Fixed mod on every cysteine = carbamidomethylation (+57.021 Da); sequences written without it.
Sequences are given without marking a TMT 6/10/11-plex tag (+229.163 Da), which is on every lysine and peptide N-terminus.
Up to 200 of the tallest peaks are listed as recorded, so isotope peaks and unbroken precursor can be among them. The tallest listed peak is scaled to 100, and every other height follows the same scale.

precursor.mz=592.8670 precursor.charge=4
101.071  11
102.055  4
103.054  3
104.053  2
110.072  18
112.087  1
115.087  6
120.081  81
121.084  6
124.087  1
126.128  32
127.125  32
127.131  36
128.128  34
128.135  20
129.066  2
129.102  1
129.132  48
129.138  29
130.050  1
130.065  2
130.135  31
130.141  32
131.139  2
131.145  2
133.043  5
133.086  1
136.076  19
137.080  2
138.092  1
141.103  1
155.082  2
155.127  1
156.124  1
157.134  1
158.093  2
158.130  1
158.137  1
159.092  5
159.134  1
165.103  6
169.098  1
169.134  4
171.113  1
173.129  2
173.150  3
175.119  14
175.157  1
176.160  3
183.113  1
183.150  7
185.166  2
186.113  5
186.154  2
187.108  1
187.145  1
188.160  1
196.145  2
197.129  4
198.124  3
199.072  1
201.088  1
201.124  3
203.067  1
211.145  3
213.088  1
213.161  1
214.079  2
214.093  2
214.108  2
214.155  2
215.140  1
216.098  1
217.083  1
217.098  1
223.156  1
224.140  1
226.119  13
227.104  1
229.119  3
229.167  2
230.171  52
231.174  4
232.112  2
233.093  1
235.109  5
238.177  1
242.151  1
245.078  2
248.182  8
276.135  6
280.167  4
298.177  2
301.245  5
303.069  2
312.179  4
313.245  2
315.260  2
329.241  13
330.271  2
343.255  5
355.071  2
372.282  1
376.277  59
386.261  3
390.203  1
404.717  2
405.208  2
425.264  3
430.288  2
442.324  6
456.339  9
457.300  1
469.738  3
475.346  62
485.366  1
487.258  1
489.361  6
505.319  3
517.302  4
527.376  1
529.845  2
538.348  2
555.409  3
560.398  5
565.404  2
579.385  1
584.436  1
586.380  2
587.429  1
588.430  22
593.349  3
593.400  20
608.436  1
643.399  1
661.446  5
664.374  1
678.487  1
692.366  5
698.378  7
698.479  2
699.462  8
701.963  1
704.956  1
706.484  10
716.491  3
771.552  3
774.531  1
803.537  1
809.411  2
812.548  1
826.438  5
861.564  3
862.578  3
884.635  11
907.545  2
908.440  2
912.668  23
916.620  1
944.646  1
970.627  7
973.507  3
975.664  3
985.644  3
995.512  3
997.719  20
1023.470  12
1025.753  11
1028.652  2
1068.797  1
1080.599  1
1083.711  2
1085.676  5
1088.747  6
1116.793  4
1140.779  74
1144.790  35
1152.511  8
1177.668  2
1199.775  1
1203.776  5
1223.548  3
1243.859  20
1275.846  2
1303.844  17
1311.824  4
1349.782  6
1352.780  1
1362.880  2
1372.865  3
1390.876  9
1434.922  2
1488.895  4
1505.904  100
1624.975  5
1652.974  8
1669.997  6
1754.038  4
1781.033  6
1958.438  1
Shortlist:
1. VILKLDYSDFQIVK, probability 0.99
Theoretical neutral mass: 2367.4386 Da | Bonds covered: 13 of 13 | Source protein: Acylphosphatase-1 (ACYP1, P07311) | Species: Homo sapiens | Precursor neutral mass: 2367.439 Da
Ion assignments:
101.071 imm(Q)
120.081 imm(F)
121.084 imm(F) iso1
126.128 reporter ion
127.125 reporter ion
127.131 reporter ion
128.128 reporter ion
128.135 reporter ion
129.132 reporter ion
129.138 reporter ion
130.135 reporter ion
130.141 reporter ion
131.139 reporter ion
131.145 reporter ion
136.076 imm(Y)
137.080 imm(Y) iso1
185.166 internal IV-CO
201.124 internal LD-CO
203.067 internal SD
213.161 internal IV
214.155 internal QI-CO
229.119 internal LD
230.171 whole tag
231.174 whole tag iso1
238.177 y2^2
242.151 internal QI
276.135 internal FQ
301.245 a1
329.241 b1
376.277 y1
442.324 b2
475.346 y2
555.409 b3
584.436 internal ILK
586.380 internal KLD
588.430 y3
698.479 y4-H2O
699.462 y4-NH3
716.491 y4
912.668 b4
1025.753 b5
1140.779 b6
1275.846 a7
1303.844 b7
1362.880 a8
1372.865 b8-H2O
1390.876 b8
1505.904 b9
1624.975 a10
1652.974 b10
1781.033 b11

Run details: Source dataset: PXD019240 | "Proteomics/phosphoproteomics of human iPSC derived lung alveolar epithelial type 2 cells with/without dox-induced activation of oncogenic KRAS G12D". Species: Homo sapiens. Conditions of this sample: strain: iPSC line with NKX2-1 GFP and SFTPC tdTomato reporters; material: iPSC-derived alveolar epithelial type 2 cells; genotype: doxycycline-inducible KRAS G12D in AAVS1; extract: whole proteome; tmt mix: doxycycline vs vehicle. Digest: trypsin. Note that the instrument was Q Exactive HF-X. The software merged each recognised isotope cluster into one peak at charge 1.